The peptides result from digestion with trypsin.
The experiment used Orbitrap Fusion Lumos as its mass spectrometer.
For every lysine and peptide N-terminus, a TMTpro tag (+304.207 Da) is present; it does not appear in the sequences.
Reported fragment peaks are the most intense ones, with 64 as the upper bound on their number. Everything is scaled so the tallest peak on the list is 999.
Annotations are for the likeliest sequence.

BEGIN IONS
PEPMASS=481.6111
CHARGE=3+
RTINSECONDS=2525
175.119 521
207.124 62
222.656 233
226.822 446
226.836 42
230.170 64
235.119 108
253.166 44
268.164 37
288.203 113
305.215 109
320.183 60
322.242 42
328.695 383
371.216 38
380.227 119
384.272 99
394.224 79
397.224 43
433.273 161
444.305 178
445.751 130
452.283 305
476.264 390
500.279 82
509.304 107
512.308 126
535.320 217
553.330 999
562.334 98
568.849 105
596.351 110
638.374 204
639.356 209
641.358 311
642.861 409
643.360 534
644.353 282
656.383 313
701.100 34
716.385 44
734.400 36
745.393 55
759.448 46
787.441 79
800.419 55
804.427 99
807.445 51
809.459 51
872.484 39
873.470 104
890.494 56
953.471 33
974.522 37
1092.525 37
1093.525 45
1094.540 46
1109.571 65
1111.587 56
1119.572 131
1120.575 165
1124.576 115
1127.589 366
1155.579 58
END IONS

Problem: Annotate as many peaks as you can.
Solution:
* 175.119 = y1
* 207.124 = internal PH-CO
* 222.656 = y3²⁺
* 235.119 = internal PH
* 305.215 = intact tag
* 320.183 = y5-NH3²⁺
* 328.695 = y5²⁺
* 394.224 = b4²⁺
* 397.224 = y6²⁺
* 444.305 = y3
* 445.751 = y7²⁺
* 452.283 = b1
* 535.320 = b2-H2O
* 553.330 = b2
* 638.374 = y5-H2O
* 639.356 = y5-NH3
* 656.383 = y5
* 716.385 = internal PHPDLR
* 759.448 = a4
* 787.441 = b4
* 872.484 = y7-H2O
* 873.470 = y7-NH3
* 890.494 = y7
* 974.522 = y8-NH3

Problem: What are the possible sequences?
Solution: FTPHPDLRR [0.99]

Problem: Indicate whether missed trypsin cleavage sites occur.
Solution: 1 altogether: after R8.

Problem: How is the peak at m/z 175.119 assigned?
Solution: At m/z 175.119: y1, corresponding to the last residue (R), charge 1+.

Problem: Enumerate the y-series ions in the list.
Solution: y1, y3, y5, y6 and y7.